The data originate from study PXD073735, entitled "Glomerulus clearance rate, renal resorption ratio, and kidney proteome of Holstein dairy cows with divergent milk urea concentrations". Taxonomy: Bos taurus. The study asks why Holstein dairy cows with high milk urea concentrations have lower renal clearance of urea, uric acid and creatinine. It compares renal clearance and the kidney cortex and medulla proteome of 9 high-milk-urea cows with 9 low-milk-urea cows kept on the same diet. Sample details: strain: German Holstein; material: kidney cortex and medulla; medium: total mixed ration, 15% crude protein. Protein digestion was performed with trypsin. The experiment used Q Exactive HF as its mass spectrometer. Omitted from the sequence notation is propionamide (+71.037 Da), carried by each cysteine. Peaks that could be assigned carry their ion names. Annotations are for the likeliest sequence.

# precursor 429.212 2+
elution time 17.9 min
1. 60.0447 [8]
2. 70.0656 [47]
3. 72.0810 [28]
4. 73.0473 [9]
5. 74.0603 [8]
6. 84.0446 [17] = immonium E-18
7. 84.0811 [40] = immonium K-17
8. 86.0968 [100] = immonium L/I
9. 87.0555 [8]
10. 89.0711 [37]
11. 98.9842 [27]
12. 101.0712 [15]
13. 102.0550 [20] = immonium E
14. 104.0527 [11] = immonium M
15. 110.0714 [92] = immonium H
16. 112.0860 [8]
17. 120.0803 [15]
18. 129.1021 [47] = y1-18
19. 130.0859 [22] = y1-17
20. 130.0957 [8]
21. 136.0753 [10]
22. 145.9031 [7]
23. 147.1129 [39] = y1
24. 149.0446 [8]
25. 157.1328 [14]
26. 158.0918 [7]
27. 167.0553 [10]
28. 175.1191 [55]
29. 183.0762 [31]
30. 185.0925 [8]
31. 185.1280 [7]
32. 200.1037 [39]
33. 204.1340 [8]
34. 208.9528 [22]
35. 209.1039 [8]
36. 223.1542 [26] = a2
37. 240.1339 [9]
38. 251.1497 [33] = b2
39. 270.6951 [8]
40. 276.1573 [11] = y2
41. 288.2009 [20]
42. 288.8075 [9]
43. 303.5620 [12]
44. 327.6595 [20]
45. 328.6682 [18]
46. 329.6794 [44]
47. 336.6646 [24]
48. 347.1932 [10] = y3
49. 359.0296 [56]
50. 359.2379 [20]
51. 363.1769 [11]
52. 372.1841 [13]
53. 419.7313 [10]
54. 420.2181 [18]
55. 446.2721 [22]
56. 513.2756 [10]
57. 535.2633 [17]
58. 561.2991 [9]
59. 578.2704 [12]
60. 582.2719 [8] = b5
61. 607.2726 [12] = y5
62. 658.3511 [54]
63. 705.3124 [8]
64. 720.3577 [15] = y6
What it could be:
1. HLMEAEK (confidence 99%)
Matched intensity: 37%
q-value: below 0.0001